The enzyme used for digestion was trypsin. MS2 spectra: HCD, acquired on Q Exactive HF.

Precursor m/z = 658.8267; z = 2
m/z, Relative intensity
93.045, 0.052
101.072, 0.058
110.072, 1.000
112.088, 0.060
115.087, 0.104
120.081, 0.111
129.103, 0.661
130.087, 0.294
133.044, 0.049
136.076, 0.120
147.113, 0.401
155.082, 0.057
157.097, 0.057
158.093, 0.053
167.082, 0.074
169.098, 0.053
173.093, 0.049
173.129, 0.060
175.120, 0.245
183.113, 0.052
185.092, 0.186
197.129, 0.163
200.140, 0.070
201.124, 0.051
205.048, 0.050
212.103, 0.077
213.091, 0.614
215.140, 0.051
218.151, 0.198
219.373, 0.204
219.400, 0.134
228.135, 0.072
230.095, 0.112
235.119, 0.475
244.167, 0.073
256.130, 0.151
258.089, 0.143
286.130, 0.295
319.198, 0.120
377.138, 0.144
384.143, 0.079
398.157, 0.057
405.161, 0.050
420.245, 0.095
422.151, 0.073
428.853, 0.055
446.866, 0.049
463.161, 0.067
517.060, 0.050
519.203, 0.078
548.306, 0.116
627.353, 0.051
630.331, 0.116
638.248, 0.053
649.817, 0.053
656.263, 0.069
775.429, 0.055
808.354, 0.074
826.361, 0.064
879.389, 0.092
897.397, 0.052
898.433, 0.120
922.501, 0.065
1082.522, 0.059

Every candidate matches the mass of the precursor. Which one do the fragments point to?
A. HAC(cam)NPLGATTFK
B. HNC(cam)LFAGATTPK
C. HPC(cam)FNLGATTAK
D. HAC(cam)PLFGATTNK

(C)
Matched ions (b and y): 1 for A, 2 for B, 12 for C and 1 for D.

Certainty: high, 99%
Peak identities:
- 147.113: y(1)+
- 218.151: y(2)+
- 319.198: y(3)+
- 420.245: y(4)+
- 548.306: y(6)+
- 775.429: y(8)+
- 922.501: y(9)+
- 1082.522: y(10)+
- 235.119: b(2)+
- 656.263: b(5)+
- 826.361: b(7)+
- 897.397: b(8)+
- 129.103: y(1)-H2O+
- 130.087: y(1)-NH3+
- 200.140: y(2)-H2O+
- 201.124: y(2)-NH3+
- 377.138: b(3)-H2O+
- 638.248: b(5)-H2O+
- 808.354: b(7)-H2O+
- 879.389: b(8)-H2O+
- 649.817: precursor-H2O++
- 155.082: int(AT-H2O)
- 173.093: int(AT)
- 228.135: int(NL)
- 230.095: int(PC(cam)-CO)
- 258.089: int(PC(cam))
- 405.161: int(PC(cam)F)
- 422.151: int(C(cam)FN)
- 519.203: int(PC(cam)FN)
- 110.072: imm H
- 120.081: imm F
- 133.044: imm C(cam)